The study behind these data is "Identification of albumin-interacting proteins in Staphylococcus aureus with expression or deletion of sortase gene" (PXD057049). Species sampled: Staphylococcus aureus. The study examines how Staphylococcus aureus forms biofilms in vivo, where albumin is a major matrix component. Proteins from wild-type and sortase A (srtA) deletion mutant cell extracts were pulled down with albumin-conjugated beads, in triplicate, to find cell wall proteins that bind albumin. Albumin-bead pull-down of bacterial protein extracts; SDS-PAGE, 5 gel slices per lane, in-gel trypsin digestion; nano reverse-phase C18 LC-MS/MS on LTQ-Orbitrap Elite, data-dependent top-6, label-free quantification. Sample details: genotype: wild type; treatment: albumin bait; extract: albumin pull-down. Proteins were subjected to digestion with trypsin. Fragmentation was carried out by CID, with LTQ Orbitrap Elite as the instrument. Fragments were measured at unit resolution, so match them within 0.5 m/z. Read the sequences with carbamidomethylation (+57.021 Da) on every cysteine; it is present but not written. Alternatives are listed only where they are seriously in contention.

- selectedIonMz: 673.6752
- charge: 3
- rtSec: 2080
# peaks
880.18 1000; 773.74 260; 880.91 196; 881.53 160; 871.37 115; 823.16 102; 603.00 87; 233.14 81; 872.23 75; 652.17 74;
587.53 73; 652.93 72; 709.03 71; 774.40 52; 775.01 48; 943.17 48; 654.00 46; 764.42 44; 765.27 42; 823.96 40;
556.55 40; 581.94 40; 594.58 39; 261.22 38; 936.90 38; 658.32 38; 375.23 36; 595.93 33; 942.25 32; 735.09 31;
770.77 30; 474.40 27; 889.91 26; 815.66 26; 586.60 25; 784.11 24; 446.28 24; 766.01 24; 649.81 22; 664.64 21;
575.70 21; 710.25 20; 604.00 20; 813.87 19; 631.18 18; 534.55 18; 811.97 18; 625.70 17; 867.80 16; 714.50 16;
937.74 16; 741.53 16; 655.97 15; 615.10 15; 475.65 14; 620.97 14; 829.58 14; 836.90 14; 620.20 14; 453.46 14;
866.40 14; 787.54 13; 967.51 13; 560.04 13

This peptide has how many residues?
A total of 17 residues.

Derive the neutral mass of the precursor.
2018.004 Da, the result of (m/z minus 1.00728) times 3.

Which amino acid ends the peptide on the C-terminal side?
Arginine, R.

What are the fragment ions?
y10(2+) (603.00); y12(2+) +IV (709.03); y13(2+) +E (773.74); y14(2+) +V (823.16); y15(2+) +N (880.18); b2 +FI (261.22); b4 +NV (474.40); b7 +EIV (815.66); b10(2+) +HTH (595.93); b12(2+) +DY (735.09); a2 (233.14); y15-H2O(2+) or y15-NH3(2+) (871.37)

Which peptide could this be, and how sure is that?
* FINVEIVHTHDYASFAR, probability 99%

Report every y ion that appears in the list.
y10, y12, y13, y14 and y15.